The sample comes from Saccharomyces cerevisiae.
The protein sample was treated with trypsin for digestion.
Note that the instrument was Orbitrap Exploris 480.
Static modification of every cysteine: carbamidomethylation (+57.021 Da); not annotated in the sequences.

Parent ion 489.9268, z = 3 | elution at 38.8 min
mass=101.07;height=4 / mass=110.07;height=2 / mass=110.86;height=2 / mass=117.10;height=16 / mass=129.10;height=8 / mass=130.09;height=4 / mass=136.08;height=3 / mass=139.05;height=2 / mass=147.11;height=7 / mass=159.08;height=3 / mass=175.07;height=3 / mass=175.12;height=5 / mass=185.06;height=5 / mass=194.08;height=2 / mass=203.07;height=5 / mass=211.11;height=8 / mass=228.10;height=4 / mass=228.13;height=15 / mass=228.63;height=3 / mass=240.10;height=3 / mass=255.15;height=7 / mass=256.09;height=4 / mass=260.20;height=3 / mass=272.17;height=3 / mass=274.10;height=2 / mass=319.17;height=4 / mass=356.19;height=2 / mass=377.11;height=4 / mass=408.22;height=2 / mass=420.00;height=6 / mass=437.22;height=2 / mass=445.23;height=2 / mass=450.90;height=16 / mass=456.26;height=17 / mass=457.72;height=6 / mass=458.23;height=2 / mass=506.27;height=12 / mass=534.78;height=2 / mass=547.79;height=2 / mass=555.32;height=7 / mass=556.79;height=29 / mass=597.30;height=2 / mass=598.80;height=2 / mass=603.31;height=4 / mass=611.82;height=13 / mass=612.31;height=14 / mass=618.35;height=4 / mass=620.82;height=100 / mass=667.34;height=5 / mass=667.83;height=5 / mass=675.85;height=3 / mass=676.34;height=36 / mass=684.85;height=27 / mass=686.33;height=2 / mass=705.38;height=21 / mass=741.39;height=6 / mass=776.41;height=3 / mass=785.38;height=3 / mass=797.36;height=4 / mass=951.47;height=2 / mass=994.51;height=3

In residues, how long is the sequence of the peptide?
14 residues.

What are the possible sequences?
1) VQQTGGRGQ[Deamidated]VPSPR (confidence 95%)

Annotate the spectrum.
mz,ion
101.07,immonium Q
159.08,int TG
175.12,y1
211.11,b2-NH3
228.13,b2
228.63,y4++
255.15,y2-NH3
272.17,y2
456.26,y4
506.27,y10++
547.79,y11-H2O++
555.32,y5
556.79,y11++
598.80,b12++
611.82,y12-H2O++
612.31,y12-NH3++
620.82,y12++
667.34,y6-NH3
675.85,y13-H2O++
676.34,y13-NH3++
684.85,y13++
741.39,y7
994.51,b10-H2O

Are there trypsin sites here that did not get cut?
The missed-cleavage count is 1, with no cut after R7.

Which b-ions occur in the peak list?
b2 and b12.

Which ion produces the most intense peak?
The peak at m/z 620.82 belongs to y12++, i.e. the last 12 residues (QTGGRGQVPSPR), charge 2+.

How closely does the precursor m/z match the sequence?
m/z calculated: 489.9269. Resulting error: -0.3 ppm.